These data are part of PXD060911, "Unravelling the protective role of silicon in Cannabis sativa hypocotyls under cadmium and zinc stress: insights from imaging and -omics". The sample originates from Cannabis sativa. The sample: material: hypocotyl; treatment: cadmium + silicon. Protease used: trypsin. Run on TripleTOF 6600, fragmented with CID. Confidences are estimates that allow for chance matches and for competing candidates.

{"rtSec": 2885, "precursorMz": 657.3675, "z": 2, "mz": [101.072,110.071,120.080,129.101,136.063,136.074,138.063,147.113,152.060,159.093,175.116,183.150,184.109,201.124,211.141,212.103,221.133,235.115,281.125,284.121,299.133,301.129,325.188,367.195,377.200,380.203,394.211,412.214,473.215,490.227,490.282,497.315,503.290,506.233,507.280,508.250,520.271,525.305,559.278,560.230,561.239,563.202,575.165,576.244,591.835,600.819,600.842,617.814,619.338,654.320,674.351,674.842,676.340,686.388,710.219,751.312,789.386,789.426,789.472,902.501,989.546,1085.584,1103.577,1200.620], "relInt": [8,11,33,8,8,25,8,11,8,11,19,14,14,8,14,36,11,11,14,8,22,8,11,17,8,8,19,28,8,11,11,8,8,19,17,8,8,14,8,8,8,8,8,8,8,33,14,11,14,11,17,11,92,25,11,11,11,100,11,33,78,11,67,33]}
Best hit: IPNSLLGIEAMR
Probability correct: 0.99
Modifications: none
Chemical formula: C57H100N16O17S
Theoretical neutral mass: 1312.7173 Da
Precursor mass error: +2.4 ppm
Precursor neutral mass: 1312.720 Da
Order not shown by the fragments: G7-I8, A10-M11
Matched peaks:
y1: 175.116
y3: 377.200
y4: 506.233
y6: 676.340
y7: 789.426
y8: 902.501
y9: 989.546
y10: 1103.577
y11: 1200.620
y11^2: 600.819
b2: 211.141
b3: 325.188
b4: 412.214
b5: 525.305
y10-18: 1085.584
b4-18: 394.211
b5-18: 507.280
a2: 183.150
internal PN: 212.103
internal PNS: 299.133